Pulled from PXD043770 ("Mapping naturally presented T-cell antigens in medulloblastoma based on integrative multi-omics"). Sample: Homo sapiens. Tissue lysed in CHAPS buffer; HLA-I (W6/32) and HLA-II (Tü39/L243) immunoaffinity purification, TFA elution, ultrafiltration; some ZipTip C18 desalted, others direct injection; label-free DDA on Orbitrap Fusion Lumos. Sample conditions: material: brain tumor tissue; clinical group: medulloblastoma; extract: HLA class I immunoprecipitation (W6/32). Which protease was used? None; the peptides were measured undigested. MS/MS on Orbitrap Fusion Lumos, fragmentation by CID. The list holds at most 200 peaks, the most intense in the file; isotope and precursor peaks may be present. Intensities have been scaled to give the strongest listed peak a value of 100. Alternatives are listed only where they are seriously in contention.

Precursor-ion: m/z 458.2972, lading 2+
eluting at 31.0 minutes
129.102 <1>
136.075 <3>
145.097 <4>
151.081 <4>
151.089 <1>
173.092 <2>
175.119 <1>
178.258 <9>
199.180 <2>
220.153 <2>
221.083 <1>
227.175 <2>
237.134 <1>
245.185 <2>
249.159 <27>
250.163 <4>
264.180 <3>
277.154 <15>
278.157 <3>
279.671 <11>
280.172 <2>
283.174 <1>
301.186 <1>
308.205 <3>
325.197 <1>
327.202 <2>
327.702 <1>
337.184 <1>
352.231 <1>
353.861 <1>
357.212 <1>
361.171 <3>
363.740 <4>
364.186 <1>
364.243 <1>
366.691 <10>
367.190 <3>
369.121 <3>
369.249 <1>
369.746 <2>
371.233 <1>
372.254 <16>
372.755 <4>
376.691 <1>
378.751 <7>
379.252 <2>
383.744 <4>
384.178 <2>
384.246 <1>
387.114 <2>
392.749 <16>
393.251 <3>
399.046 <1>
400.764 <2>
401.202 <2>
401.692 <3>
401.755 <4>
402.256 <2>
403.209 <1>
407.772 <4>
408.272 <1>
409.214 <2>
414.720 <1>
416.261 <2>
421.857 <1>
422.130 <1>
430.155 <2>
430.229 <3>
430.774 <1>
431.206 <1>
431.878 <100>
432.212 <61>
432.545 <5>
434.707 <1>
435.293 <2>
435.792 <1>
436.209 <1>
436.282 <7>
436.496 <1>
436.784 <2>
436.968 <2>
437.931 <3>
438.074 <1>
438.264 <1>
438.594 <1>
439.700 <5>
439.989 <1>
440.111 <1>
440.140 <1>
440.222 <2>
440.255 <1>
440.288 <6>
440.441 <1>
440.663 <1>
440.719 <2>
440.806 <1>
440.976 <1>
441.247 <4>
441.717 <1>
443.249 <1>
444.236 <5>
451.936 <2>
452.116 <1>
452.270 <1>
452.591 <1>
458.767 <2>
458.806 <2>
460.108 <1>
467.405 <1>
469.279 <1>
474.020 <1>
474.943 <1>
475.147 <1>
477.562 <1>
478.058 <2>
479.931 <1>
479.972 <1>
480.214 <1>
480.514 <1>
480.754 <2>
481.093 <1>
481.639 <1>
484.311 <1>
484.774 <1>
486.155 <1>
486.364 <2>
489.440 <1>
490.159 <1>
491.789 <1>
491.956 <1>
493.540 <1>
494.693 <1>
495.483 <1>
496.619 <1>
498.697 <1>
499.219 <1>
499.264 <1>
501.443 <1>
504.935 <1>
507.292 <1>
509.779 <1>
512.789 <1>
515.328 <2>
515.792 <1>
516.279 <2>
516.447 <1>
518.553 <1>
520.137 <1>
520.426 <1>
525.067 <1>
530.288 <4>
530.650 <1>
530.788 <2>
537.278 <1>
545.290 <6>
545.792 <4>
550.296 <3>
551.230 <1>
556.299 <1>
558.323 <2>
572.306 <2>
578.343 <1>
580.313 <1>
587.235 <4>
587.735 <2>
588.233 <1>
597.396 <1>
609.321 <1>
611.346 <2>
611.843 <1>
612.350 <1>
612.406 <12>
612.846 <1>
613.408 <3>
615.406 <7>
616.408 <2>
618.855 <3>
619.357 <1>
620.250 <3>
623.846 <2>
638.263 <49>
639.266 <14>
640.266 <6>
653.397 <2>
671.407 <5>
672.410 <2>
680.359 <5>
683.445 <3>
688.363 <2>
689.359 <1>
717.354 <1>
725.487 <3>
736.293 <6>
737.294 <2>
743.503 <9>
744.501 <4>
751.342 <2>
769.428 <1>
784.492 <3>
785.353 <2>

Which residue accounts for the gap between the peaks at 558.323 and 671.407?
For a gap of 113.084, the match is leucine or isoleucine (L/I), with residue mass 113.084.

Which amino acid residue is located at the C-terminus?
Residue: leucine or isoleucine (L/I).

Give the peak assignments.
a(2)	145.097
b(2)	173.092
y(2)-H2O	227.175
y(2)	245.185
b(3)-H2O	283.174
b(3)	301.186
y(5)²⁺	308.205
b(6)-H2O²⁺	327.202
b(6)-H2O²⁺ M+1	327.702
y(6)-NH3²⁺	363.740
y(6)-NH3²⁺ M+1	364.243
y(6)²⁺	372.254
y(6)²⁺ M+1	372.755
b(7)-H2O²⁺	383.744
b(7)-H2O²⁺ M+1	384.246
b(7)²⁺	392.749
b(7)²⁺ M+1	393.251
y(7)²⁺	407.772
y(7)²⁺ M+1	408.272
b(4)	430.229
y(4)	486.364
b(5)	558.323
y(5)-H2O	597.396
y(5)	615.406
y(5) M+1	616.408
b(6)-H2O	653.397
b(6)	671.407
b(6) M+1	672.410
y(6)-H2O	725.487
y(6)	743.503
y(6) M+1	744.501
b(7)	784.492

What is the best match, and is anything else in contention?
TAKEKLLL (0.99)

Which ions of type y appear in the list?
y2, y4, y5, y6 and y7.

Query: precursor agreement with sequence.
Error in ppm: -0.2 (calculated m/z 458.2973).

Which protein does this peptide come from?
Plectin (PLEC, Q15149), residues 296 to 303.

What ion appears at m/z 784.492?
m/z 784.492, ion b(7), the first 7 residues (TAKEKLL), charge 1+.